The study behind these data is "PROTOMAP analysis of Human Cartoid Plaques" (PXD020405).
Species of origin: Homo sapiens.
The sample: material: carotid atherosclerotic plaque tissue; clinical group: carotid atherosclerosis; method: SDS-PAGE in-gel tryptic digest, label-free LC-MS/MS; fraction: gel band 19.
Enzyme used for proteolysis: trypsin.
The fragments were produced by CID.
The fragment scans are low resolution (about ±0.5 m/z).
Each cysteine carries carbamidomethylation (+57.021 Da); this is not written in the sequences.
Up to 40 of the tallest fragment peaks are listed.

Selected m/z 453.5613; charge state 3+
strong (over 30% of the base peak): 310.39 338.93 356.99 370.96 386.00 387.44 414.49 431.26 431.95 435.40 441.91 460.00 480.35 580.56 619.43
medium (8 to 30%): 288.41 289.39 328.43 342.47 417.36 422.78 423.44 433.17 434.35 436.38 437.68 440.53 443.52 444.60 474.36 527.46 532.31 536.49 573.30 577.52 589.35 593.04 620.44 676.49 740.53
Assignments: nothing assigned
Best candidate: no confident match
Observed mass: 1357.662 Da